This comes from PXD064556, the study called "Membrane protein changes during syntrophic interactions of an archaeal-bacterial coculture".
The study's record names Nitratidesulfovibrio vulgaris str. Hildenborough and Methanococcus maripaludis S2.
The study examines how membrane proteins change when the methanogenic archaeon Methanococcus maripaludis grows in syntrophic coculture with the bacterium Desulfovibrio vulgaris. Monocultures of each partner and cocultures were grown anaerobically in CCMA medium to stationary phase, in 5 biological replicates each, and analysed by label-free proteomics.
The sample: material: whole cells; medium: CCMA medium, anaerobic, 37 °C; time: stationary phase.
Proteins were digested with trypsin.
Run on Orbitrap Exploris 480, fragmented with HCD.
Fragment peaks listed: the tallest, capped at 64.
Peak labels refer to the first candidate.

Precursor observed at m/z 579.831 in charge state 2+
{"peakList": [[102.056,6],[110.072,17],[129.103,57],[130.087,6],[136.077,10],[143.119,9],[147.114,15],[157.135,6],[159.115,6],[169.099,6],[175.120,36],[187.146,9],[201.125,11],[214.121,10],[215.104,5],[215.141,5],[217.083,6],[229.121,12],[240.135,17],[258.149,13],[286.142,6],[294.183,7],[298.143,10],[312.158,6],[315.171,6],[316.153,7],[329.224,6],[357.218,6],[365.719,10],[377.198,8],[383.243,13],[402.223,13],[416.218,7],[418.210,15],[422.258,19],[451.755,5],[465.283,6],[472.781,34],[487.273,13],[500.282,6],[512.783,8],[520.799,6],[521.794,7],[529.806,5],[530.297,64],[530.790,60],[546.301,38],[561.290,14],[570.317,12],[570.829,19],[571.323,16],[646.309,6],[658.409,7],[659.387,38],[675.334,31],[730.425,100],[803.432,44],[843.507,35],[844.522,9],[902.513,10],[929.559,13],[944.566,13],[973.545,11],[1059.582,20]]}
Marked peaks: y1 (175.120) | y3 (418.210) | y4 (546.301) | y5 (659.387) | y6 (730.425) | y6^2 (365.719) | y7 (843.507) | y7^2 (422.258) | y8 (944.566) | y8^2 (472.781) | y9 (1059.582) | y9^2 (530.297) | b2 (215.104) | b3 (316.153) | b5 (500.282) | b3-18 (298.143) | prec-18^2 (570.829) | prec-17^2 (571.323) | int. TI-28 (187.146) | int. TI (215.141) | int. N[Deamidated]T (217.083) | immonium E (102.056)
Proposed peptide: VN[Deamidated]TIAIKNER - 99%
Formula: C49H87N15O17
Theoretical neutral mass: 1157.6404 Da
Explained intensity: 49%
Bonds covered: 8 of 9
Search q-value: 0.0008
Source protein: Sulfite reductase, dissimilatory-type subunit beta (dsvB, P45575)
Position in protein: 248-257
Taxon: Nitratidesulfovibrio vulgaris
Neutral mass: 1157.647 Da
Stretches of unproven order: N8-E9